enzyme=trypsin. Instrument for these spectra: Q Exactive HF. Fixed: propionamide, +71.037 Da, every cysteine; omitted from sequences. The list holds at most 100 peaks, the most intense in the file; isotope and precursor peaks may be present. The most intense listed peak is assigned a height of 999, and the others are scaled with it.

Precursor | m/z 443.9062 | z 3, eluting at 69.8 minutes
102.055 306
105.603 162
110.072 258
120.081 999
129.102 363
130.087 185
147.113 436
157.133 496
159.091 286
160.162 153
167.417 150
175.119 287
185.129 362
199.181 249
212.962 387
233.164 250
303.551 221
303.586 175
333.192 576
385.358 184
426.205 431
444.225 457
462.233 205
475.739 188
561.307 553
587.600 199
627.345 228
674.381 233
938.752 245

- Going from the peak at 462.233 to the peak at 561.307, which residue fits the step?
  The difference is 99.074, which corresponds to valine (V), residue mass 99.068.

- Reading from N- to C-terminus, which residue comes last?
  K (lysine).

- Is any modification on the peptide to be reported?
  No.

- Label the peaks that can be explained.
  147.11 (y1 +K); 333.19 (y2 +W); 462.23 (y3 +E); 561.31 (y4 +V); 674.38 (y5 +L); 185.13 (b2 +AL); 129.10 (y1-H2O); 130.09 (y1-NH3); 444.23 (y3-H2O); 157.13 (a2); 102.06 (E immonium); 159.09 (W immonium)

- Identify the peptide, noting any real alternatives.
  ALINDELVEWK, firm

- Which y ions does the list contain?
  y1, y2, y3, y4 and y5.

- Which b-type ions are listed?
  b2.

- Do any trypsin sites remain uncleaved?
  It has none.

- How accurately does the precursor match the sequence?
  By calculation the m/z is 443.9065, which means an error of -0.6 ppm.